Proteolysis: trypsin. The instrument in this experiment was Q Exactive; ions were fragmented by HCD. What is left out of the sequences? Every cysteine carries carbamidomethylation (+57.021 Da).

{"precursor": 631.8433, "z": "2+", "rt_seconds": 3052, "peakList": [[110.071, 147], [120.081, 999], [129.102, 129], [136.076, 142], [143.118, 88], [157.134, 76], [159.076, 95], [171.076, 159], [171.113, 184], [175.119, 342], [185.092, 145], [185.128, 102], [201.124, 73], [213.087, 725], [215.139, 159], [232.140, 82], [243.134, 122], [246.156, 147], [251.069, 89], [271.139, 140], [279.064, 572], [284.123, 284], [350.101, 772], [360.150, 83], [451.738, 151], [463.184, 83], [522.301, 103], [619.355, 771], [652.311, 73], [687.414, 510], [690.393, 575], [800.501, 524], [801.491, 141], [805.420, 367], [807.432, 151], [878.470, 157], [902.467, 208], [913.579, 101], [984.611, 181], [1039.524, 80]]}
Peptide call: DM[Dioxidation]ALLSQALIR (0.85); or other (0.15)
Modified residues: dioxidation on M2
Molecular formula: C53H95N15O18S
Error: +1.6 ppm
Backbone bonds with an ion: 5 of 10
Peak annotations:
mz,ion
175.119,y1
687.414,y6
800.501,y7
913.579,y8
984.611,y9
279.064,b2
350.101,b3
463.184,b4
251.069,a2